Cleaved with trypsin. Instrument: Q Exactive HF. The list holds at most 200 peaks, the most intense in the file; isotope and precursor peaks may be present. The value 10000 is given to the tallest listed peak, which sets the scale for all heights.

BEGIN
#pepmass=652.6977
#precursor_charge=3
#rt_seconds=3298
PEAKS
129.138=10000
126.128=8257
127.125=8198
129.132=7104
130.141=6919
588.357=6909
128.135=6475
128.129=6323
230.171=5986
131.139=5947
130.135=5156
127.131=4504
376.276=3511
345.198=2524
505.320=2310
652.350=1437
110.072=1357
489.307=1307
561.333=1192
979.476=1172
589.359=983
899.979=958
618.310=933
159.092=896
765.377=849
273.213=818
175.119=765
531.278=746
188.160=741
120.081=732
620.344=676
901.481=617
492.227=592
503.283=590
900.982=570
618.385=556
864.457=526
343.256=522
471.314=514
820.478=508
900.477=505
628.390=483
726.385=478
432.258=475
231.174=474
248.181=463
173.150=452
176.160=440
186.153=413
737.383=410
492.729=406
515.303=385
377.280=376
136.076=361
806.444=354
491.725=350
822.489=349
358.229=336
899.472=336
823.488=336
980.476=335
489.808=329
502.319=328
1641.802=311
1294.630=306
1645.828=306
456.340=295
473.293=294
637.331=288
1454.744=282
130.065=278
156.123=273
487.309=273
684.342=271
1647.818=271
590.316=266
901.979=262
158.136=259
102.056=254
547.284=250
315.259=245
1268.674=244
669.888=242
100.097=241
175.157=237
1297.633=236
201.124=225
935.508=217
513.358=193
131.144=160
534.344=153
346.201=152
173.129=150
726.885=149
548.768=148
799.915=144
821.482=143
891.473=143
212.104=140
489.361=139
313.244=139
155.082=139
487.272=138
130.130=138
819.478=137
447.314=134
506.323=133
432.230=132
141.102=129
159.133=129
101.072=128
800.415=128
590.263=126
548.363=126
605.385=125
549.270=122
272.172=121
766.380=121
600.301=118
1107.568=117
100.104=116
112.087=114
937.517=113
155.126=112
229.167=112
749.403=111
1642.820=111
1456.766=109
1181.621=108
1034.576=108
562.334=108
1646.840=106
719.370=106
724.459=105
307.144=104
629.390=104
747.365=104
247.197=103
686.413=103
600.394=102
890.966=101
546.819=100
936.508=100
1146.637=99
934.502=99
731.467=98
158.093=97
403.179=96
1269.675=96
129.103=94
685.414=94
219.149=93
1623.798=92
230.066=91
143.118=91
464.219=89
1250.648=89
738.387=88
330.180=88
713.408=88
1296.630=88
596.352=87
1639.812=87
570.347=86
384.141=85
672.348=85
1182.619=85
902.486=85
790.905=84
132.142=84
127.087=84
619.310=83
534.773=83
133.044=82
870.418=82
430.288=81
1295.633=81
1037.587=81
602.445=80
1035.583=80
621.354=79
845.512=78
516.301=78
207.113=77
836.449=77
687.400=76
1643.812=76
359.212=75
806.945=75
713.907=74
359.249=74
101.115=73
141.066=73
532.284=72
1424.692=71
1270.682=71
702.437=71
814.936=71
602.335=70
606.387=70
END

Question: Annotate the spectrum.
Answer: 376.276 -> y1+ +K[+229.1629]; 505.320 -> y2+ +E; 620.344 -> y3+ +D; 489.307 -> y4++ +K[+229.1629]; 546.819 -> y5++ +D; 596.352 -> y6++ +V; 669.888 -> y7++ +F; 713.408 -> y8++ +S; 806.444 -> y9++ +W; 345.198 -> b1+ +[+229.1629]-D; 531.278 -> b2+ +W; 618.310 -> b3+ +S; 765.377 -> b4+ +F; 979.476 -> b6+ +VD; 726.385 -> b8++ +K[+229.1629]D; 790.905 -> b9++ +E; 359.249 -> y1-NH3+; 487.309 -> y2-H2O+; 602.335 -> y3-H2O+; 600.301 -> b3-H2O+; 747.365 -> b4-H2O+; 503.283 -> a2+; 590.316 -> a3+; 737.383 -> a4+; 102.056 -> imm. E; 120.081 -> imm. F; 159.092 -> imm. W; 230.171 -> whole tag; 126.128 -> tag reporter; 127.125 -> tag reporter; 127.131 -> tag reporter; 128.129 -> tag reporter; 128.135 -> tag reporter; 129.132 -> tag reporter; 129.138 -> tag reporter; 130.130 -> tag reporter; 130.135 -> tag reporter; 130.141 -> tag reporter; 131.139 -> tag reporter; 131.144 -> tag reporter; 132.142 -> tag reporter isotope; 231.174 -> whole tag isotope; 346.201 -> b1+ isotope; 377.280 -> y1+ isotope; 489.808 -> y4++ isotope; 506.323 -> y2+ isotope; 532.284 -> b2+ isotope; 619.310 -> b3+ isotope; 713.907 -> y8++ isotope; 726.885 -> b8++ isotope; 738.387 -> a4+ isotope; 766.380 -> b4+ isotope; 806.945 -> y9++ isotope; 980.476 -> b6+ isotope

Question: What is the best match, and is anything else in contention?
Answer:
1. [+229.1629]-DWSFVDK[+229.1629]DEK[+229.1629] (0.99)

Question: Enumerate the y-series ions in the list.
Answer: y1, y2, y3, y4, y5, y6, y7, y8 and y9.

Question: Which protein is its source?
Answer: Calpain-3 (Capn3, Q64691), residues 375 to 384.

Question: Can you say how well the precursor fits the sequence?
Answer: The error is +5.3 ppm relative to the theoretical m/z of 652.6942.

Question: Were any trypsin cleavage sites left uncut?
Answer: 1, C-terminal to K7.